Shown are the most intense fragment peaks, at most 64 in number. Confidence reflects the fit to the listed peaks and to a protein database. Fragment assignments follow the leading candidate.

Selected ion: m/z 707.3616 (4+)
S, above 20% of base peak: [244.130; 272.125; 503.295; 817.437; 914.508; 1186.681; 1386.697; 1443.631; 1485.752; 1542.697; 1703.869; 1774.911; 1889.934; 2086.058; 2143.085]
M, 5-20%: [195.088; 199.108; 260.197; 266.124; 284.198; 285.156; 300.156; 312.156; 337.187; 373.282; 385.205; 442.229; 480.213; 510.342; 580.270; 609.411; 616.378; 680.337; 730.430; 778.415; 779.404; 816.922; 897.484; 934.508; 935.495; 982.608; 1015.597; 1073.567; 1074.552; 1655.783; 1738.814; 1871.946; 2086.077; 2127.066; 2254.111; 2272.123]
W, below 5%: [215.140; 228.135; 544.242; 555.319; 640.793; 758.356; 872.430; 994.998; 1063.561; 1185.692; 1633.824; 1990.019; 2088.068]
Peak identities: 260.20 is y2, 373.28 is y3, 510.34 is y4, 609.41 is y5, 1386.70 is y11, 1485.75 is y12, 816.92 is y13²⁺, 1703.87 is y14, 1774.91 is y15, 1889.93 is y16, 995.00 is y17²⁺, 2086.06 is y18, 2143.09 is y19, 2272.12 is y20, 272.13 is b2, 385.21 is b3, 442.23 is b4, 555.32 is b5, 1871.95 is y16-H2O, 2254.11 is y20-H2O, 244.13 is a2, 284.20 is int. LGI, 300.16 is int. GIE, 312.16 is int. PVD
Possible peptides:
#1 [Carbamidomethyl]-DVLGIEGPVDAAFVC[Carbamidomethyl]EDHHVVHIIK: tentative
#2 D[Carbamidomethyl]VLGIEGPVDAAFVC[Carbamidomethyl]EDHHVVHIIK: doubtful
Neutral mass: 2825.417 Da

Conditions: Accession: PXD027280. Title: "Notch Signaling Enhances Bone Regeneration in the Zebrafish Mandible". This sample is of Danio rerio origin. Homogenized mandible tissue protein (200 µg) digested by FASP with LysC and trypsin, C18 desalted; nanoUPLC 180 min reversed-phase gradient on Q Exactive HF, positive ESI, Top15 data-dependent HCD. Sample details: material: regenerating mandible tissue. Peptides were generated by digestion with trypsin. The mass spectrometer used for acquisition was Q Exactive HF. Peaks come from MaxQuant's processed lists, in which most multiply charged fragments are given as 1+.